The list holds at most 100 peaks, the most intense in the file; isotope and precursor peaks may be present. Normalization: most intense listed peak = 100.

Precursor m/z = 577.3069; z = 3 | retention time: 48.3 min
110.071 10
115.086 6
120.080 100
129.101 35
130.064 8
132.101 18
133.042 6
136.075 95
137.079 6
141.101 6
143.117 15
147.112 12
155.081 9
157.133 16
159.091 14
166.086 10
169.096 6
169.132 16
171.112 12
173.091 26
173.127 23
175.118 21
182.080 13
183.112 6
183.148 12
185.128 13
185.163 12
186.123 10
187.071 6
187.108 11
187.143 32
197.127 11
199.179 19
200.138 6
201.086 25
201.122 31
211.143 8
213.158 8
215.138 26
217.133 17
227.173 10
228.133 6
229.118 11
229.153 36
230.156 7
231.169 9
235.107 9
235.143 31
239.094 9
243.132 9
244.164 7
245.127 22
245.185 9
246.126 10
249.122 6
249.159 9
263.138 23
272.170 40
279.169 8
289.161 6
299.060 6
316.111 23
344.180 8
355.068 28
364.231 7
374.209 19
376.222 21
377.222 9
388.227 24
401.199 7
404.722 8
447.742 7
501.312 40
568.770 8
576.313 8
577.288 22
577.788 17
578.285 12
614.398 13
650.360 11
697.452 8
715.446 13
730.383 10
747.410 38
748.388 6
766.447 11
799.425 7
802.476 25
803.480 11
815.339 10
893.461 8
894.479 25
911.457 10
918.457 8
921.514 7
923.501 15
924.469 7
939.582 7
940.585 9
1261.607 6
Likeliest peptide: AEDIEGEALSTLIVNR, very strong, 99%
Chemical formula: C73H124N20O28; Monoisotopic mass: 1728.8894 Da; Bonds covered: 10 of 15
Annotation:
mz,ion
173.09,a2
175.12,y1
201.09,b2
289.16,y2
316.11,b3
388.23,y3
501.31,y4
614.40,y5
715.45,y6
802.48,y7
803.48,y7 isotope
815.34,b8

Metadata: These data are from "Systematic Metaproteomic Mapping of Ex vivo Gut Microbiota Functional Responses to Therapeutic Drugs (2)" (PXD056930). Conditions of this sample: organism: human gut metagenome; material: feces (ex vivo cultured gut microbiota). Enzymatic digestion was performed using trypsin. The instrument in this experiment was Orbitrap Exploris 480; ions were fragmented by HCD.